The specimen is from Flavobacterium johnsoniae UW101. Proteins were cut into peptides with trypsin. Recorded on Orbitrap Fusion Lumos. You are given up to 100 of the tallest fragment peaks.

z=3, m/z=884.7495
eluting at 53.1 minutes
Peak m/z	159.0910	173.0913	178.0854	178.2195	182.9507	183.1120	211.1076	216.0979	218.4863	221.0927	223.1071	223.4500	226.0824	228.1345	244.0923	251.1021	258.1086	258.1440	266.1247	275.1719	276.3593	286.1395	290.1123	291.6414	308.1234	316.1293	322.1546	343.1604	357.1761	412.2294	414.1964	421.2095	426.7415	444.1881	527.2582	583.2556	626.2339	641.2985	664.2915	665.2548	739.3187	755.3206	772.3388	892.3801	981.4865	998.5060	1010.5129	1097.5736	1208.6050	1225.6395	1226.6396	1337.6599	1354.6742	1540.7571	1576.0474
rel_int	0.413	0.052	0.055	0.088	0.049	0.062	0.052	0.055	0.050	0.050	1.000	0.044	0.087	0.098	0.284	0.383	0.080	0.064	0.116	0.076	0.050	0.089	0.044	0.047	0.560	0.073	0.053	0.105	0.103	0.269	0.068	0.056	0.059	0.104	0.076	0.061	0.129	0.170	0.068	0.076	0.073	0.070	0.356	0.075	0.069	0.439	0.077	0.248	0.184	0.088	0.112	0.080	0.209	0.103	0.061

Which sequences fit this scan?
1) SYGLNEVADYWEQVIIMNDHQK (confidence 99%)

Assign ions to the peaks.
m/z 223.1071: a2
m/z 308.1234: b3
m/z 998.5060: y8
m/z 159.0910: W immonium
m/z 251.1021: b2
m/z 772.3388: y6
m/z 244.0923: int NE
m/z 412.2294: y3
m/z 1097.5736: y9
m/z 1354.6742: y11
m/z 1208.6050: y10-NH3
m/z 641.2985: y5
m/z 266.1247: int HQ
m/z 1226.6396: y10 isotope
m/z 343.1604: int NEV
m/z 444.1881: int WEQ
m/z 357.1761: int LNE
m/z 1540.7571: y12
m/z 228.1345: int LN
m/z 286.1395: int VAD
m/z 1225.6395: y10
m/z 226.0824: int NE-H2O
m/z 258.1086: int EQ
m/z 1337.6599: y11-NH3
m/z 275.1719: y2
m/z 527.2582: y4
m/z 316.1293: int WE
m/z 981.4865: y8-NH3
m/z 414.1964: int GLNE
m/z 664.2915: b6
m/z 258.1440: y2-NH3
m/z 421.2095: b4
m/z 216.0979: int NE-CO
m/z 221.0927: int YG
m/z 290.1123: b3-H2O

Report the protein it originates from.
UDP-glucose 6-dehydrogenase (Fjoh_0358, A5FN20), residues 291 to 312.

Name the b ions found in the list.
b2, b3, b4 and b6.

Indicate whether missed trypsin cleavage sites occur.
No, none.

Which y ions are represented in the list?
y2, y3, y4, y5, y6, y8, y9, y10, y11 and y12.